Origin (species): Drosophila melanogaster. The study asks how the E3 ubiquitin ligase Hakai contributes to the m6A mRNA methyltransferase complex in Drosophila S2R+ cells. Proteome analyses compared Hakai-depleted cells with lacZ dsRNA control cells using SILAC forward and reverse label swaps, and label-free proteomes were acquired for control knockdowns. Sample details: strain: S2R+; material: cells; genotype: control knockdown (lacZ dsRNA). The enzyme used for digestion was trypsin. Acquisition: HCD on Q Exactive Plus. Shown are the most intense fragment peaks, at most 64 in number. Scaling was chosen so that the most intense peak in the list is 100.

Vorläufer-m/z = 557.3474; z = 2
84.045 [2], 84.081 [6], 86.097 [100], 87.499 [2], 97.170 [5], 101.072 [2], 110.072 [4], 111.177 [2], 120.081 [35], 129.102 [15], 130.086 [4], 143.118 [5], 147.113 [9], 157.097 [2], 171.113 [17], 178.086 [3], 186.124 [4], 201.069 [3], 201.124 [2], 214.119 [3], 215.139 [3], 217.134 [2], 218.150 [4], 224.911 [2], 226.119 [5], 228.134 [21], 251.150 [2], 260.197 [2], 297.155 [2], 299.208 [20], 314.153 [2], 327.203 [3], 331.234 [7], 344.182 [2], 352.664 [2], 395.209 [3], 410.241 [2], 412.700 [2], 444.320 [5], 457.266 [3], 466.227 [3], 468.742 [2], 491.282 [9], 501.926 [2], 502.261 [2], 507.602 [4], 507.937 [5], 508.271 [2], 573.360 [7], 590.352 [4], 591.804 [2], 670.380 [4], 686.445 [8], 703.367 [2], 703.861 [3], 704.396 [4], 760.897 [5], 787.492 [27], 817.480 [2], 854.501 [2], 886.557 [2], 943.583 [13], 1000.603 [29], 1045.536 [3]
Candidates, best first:
  IGGVTLEILAK: 99%
Mods: none; Formula: C51H92N12O15; Theoretical neutral mass: 1112.6805 Da; Mass error: -0.2 ppm; Protein match: Glutamate synthase [NADH] (Glts, M9NFH8); Position in protein: 843-853; Taxon: Drosophila melanogaster
Peak identities: 84.045 -> immonium E-H2O; 84.081 -> immonium K-NH3; 86.097 -> immonium L/I; 129.102 -> y1-H2O; 130.086 -> y1-NH3; 143.118 -> a2; 147.113 -> y1; 157.097 -> int GV; 171.113 -> b2; 201.124 -> y2-NH3; 214.119 -> int GGV; 215.139 -> int TL; 218.150 -> y2; 228.134 -> b3; 299.208 -> a4; 327.203 -> b4; 331.234 -> y3; 344.182 -> int TLE; 410.241 -> b5-H2O; 444.320 -> y4; 457.266 -> int TLEI; 573.360 -> y5; 670.380 -> b7; 686.445 -> y6; 787.492 -> y7; 886.557 -> y8; 943.583 -> y9; 1000.603 -> y10
Looks chimeric with: FPQLHC(nem)LNVGSSIK/3 at m/z 556.62, with 260.197 -> y2; 491.282 -> y5; 590.352 -> y6; 704.396 -> y7; 817.480 -> y8; 1045.536 -> y9